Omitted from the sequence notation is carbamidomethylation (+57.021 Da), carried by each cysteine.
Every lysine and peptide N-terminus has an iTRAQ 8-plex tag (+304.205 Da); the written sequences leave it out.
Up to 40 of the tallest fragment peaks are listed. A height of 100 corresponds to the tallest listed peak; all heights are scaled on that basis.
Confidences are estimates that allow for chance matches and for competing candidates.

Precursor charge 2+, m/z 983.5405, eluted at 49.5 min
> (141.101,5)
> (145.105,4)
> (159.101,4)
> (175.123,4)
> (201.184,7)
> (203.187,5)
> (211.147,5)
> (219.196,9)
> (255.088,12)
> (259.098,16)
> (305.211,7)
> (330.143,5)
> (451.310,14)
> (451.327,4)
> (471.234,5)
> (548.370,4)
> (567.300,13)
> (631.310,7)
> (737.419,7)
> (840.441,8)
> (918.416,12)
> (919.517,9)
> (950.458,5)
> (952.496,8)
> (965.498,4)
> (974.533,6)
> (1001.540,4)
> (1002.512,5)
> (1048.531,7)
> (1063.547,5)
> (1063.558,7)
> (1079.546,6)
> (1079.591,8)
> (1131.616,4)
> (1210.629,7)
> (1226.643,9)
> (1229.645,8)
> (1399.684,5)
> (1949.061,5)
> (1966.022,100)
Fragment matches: 175.123 = y1, 631.310 = y5, 1001.540 = y9, 1229.645 = y11, 737.419 = b4, 974.533 = p-H2O++
Candidates, best first:
1. FDAVLDTIGVPETER (90%)
Molecular formula: C80[13C]7H140N21[15N]O29
Calculated monoisotopic mass: 1965.0362 Da
Error: +15.4 ppm
Intensity explained: 10%
Cleavages seen: 4 of 14
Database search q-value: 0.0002
Stretches of unproven order: F1-V4, L5-D6, T7-V10, P11-E14

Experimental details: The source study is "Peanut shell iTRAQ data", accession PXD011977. The specimen is from Arachis hypogaea. The proteins had been digested by trypsin. The mass spectrometer was TripleTOF 5600.